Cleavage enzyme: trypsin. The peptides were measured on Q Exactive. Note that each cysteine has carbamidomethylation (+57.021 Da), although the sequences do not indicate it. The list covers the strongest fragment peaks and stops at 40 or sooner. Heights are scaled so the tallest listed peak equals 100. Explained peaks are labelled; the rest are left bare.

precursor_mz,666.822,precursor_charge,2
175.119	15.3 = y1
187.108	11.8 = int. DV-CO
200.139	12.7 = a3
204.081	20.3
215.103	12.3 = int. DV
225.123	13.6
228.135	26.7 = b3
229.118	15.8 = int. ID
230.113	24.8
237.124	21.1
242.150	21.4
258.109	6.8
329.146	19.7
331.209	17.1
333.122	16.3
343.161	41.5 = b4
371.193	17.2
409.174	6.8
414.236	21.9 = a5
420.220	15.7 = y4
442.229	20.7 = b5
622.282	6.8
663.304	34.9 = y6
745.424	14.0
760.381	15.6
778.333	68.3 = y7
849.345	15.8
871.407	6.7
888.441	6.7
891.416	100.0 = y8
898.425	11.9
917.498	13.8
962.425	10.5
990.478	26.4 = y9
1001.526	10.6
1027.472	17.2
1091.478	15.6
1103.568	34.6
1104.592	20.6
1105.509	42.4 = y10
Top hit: GGIDVIDNEASSR
Confidence: confident
Also possible: none found
PTMs: none
Explained intensity: 55%
Cleavages seen: 7 of 12